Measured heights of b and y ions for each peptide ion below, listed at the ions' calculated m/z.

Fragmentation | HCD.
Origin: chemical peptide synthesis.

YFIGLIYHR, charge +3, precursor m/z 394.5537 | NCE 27
156.593 (2) y2++ / 175.119 (18) y1 / 238.124 (6) y3++ / 294.666 (13) y4++ / 311.139 (16) b2
312.178 (21) y2 / 351.208 (13) y5++ / 379.719 (36) y6++ / 424.223 (1) b3 / 436.261 (26) y7++
475.241 (84) y3 / 481.245 (5) b4 / 509.795 (6) y8++ / 588.325 (57) y4 / 594.329 (2) b5
701.409 (14) y5 / 707.413 (1) b6 / 758.431 (100) y6 / 871.515 (4) y7

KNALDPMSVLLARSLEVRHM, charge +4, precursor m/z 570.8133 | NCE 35
150.058 (8) y1 / 243.145 (2) b2 / 271.647 (6) y4++ / 271.650 (6) b5++ / 287.117 (6) y2
314.182 (3) b3 / 320.177 (13) b6++ / 336.168 (1) y5++ / 385.697 (1) b7++ / 404.561 (1) y10+++
427.266 (8) b4 / 429.213 (5) b8++ / 442.255 (8) y11+++ / 443.218 (2) y3 / 475.278 (3) y12+++
478.747 (1) b9++ / 504.289 (2) y13+++ / 514.277 (3) y8++ / 535.289 (1) b10++ / 542.287 (71) y4
542.293 (71) b5 / 549.795 (26) y9++ / 580.320 (8) y15+++ / 580.322 (8) b16+++ / 606.338 (74) y10++
639.346 (18) b6 / 662.880 (95) y11++ / 671.329 (2) y5 / 711.065 (1) b19+++ / 712.414 (32) y12++
755.930 (100) y13++ / 770.387 (9) b7 / 821.450 (9) y14++ / 857.419 (8) b8 / 869.976 (5) y15++
869.980 (5) b16++ / 871.445 (2) y7 / 927.490 (2) y16++ / 956.487 (5) b9 / 984.032 (1) y17++
1069.571 (1) b10

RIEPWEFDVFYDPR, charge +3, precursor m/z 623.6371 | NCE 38
175.119 (10) y1 / 200.121 (1) b3++ / 270.192 (2) b2 / 272.172 (100) y2 / 275.635 (1) y4++
341.687 (1) b5++ / 349.169 (1) y5++ / 387.199 (1) y3 / 399.235 (14) b3 / 406.208 (1) b6++
496.288 (4) b4 / 550.262 (2) y4 / 682.367 (9) b5 / 697.330 (6) y5 / 796.399 (2) y6
811.410 (12) b6 / 911.426 (2) y7 / 958.478 (1) b7 / 1058.494 (1) y8 / 1073.505 (12) b8
1172.573 (1) b9 / 1187.537 (1) y9 / 1319.642 (1) b10

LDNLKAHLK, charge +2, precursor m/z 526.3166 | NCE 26
147.113 (41) y1 / 229.118 (24) b2 / 260.197 (32) y2 / 343.161 (40) b3 / 355.240 (2) y6++
396.722 (10) b7++ / 397.256 (10) y3 / 412.261 (100) y7++ / 453.264 (12) b8++ / 456.245 (14) b4
468.293 (39) y4 / 469.775 (73) y8++ / 584.340 (3) b5 / 596.388 (49) y5 / 655.377 (7) b6
709.472 (18) y6 / 792.436 (33) b7 / 823.515 (25) y7 / 905.520 (37) b8 / 938.542 (13) y8